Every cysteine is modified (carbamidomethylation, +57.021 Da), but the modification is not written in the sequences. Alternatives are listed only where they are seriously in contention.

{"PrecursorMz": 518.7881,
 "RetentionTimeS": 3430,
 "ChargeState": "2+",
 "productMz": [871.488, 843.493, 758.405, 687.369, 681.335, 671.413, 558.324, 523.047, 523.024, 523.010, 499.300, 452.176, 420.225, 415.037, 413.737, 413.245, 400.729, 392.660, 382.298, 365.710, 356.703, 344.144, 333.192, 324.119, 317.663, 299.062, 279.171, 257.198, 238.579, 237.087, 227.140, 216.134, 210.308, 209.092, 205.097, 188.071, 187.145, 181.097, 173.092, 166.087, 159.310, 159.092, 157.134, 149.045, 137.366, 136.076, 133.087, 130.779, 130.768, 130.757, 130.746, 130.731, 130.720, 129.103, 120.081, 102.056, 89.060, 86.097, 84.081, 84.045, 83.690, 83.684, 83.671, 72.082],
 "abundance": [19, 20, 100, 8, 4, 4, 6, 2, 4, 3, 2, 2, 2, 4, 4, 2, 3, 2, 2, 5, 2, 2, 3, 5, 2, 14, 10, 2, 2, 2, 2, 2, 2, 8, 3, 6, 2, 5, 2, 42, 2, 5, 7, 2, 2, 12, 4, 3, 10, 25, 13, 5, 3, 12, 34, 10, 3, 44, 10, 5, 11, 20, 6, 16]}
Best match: KKSDVEAIF
Reliability: almost certain, 99%
Modifications: none
Formula: C47H77N11O15
Share of listed intensity explained: 57%
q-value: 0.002
Neutral mass: 1035.562 Da
Residues whose order the peaks leave open: S3-V5
Ion assignments: 72.082 [Imm-V], 84.045 [Imm-E-H2O], 84.081 [Imm-K-NH3], 86.097 [Imm-L/I], 102.056 [Imm-E], 120.081 [Imm-F], 166.087 [y1], 216.134 [int(KS)], 257.198 [b2], 279.171 [y2], 344.144 [int(DVE)], 558.324 [b5], 687.369 [b6], 758.405 [b7], 843.493 [a8], 871.488 [b8]

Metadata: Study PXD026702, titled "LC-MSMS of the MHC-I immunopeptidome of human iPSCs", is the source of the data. Organism: Homo sapiens. The experiment did not involve protease digestion of the sample. Recorded on Q Exactive HF.